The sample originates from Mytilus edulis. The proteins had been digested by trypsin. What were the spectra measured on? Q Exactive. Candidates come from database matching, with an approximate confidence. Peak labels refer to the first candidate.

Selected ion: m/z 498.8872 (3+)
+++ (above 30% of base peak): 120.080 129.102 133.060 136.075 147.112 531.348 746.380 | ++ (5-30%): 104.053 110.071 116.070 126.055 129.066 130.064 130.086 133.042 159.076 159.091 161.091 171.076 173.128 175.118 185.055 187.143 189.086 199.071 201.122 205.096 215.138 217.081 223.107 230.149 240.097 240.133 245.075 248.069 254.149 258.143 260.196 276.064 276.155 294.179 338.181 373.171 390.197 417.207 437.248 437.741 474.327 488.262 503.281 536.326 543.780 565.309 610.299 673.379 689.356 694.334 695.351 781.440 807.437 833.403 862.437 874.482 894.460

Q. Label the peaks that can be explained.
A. y1 +K = 147.112 | y2 +E = 276.155 | y3 +N = 390.197 | y4 +I = 503.281 | y5 +W = 689.356 | y6 +G = 746.380 | y7 +K = 874.482 | y7++ = 437.741 | y8++ +T = 488.262 | y10++ +DE = 610.299 | b2 +DC[+57.0215] = 276.064 | y1-H2O = 129.102 | y1-NH3 = 130.086 | y2-H2O = 258.143 | y3-NH3 = 373.171 | y9-H2O++ = 543.780 | a2 = 248.069 | immonium C(cam) = 133.042 | immonium W = 159.091

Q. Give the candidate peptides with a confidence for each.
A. DC[+57.0215]DETKGWINEK, probability 99%

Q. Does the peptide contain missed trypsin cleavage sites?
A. Yes; the enzyme missed 1, after K6.